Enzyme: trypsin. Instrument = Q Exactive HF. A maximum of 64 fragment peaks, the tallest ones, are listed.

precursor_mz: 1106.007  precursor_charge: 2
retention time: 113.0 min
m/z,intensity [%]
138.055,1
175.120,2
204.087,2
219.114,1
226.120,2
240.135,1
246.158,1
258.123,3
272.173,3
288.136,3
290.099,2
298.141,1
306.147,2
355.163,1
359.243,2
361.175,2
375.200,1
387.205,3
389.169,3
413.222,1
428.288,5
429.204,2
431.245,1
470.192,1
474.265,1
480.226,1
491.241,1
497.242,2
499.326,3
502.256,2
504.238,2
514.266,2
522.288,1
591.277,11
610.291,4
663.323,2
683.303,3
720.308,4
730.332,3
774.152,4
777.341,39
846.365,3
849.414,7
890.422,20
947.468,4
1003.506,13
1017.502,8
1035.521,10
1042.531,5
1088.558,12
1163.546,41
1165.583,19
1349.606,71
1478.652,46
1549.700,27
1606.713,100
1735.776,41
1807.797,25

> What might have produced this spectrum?
* FASVAEGAEGEC[Carbamidomethyl]LLGESEEAR (0.90)

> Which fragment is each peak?
| m/z | ion |
|---|---|
| 175.120 | y1 |
| 246.158 | y2 |
| 375.200 | y3 |
| 504.238 | y4 |
| 591.277 | y5 |
| 777.341 | y7 |
| 890.422 | y8 |
| 1003.506 | y9 |
| 1163.546 | y10 |
| 1349.606 | y12 |
| 1478.652 | y13 |
| 1549.700 | y14 |
| 1606.713 | y15 |
| 219.114 | b2 |
| 306.147 | b3 |
| 288.136 | b3-H2O |
| 387.205 | b4-H2O |

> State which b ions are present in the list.
b2 and b3.

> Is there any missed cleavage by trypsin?
Zero missed sites.

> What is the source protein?
PLU-1 family protein (TGVEG_253750, V4Z4I1, Toxoplasma gondii), residues 6165 to 6185 (not unique: other genes encoding it, 1).